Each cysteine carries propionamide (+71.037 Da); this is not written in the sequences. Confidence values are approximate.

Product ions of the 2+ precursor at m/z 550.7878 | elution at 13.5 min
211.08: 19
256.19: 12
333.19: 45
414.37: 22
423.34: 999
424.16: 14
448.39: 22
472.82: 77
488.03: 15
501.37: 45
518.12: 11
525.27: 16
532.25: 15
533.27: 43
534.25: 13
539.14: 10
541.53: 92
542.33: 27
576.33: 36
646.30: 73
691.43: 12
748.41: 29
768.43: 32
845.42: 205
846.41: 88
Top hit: VGVPGDKDASR
Confidence in the match: 99%
Chemical formula: C45H77N15O17
Theoretical neutral mass: 1099.5622 Da
Mass error: -1.0 ppm
Matched intensity: 87%
Cleavages seen: 7 of 10
Measured neutral mass: 1099.561 Da
Residues whose order the peaks leave open: G5-D6, A9-R11
Explained peaks: b3 = 256.19 | y3 = 333.19 | y8-H2O++ = 414.37 | y8++ = 423.34 | y4 = 448.39 | y9++ = 472.82 | y10++ = 501.37 | b6 = 525.27 | prec-H2O++ = 541.53 | y5 = 576.33 | y7 = 748.41 | b8 = 768.43 | y8 = 845.42 | y8 iso1 = 846.41

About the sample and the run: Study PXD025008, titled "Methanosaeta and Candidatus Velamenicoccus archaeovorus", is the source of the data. Metaproteomics of a methanogenic limonene-degrading enrichment culture containing Methanosaeta and the Omnitrophica (OP3) epibiont Candidatus Velamenicoccus archaeovorus, to study its predatory metabolism. Two replicate cultures were split by differential centrifugation into three cell fractions (10kS cells, 100S aggregates, 100S cells), each separated by SDS-PAGE into 10 gel slices. Experimental condition: run type: fraction series; organism: Methanosaeta and Candidatus Velamenicoccus archaeovorus (enrichment culture); material: cells; medium: methanogenic medium with limonene as carbon source; fraction: gel slice 10. The digest was prepared with trypsin. Spectra were recorded on LTQ Orbitrap Velos using CID fragmentation. Fragment m/z values are accurate only to about 0.5.